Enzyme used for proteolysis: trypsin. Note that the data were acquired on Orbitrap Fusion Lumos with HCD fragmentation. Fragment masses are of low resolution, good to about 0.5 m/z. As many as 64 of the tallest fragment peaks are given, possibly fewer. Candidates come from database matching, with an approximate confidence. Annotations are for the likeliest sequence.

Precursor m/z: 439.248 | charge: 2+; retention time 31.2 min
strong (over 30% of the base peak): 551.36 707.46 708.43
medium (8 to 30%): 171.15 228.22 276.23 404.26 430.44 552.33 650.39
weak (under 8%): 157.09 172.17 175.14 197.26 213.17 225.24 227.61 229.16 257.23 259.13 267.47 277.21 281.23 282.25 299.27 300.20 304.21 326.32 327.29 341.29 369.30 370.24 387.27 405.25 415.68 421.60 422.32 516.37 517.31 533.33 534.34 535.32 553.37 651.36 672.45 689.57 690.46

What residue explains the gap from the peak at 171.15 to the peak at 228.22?
It works out to 57.07, which fits glycine (G) (residue mass 57.02).

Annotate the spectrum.
175.14 y1
276.23 y2
404.26 y3
551.36 y4
650.39 y5
707.46 y6
171.15 b2
228.22 b3
259.13 y2-NH3
387.27 y3-NH3
534.34 y4-NH3
690.46 y6-NH3
299.27 a4
430.44 p-H2O 2+
405.25 y3 M+1
535.32 y4-NH3 M+1
552.33 y4 M+1
651.36 y5 M+1
708.43 y6 M+1

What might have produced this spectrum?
{"GLGVFQTR": 0.99}

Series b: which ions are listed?
b2 and b3.

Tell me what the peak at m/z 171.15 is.
The ion observed at m/z 171.15 is b2. It represents the first 2 residues (GL), charge 1+.

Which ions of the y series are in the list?
y1, y2, y3, y4, y5 and y6.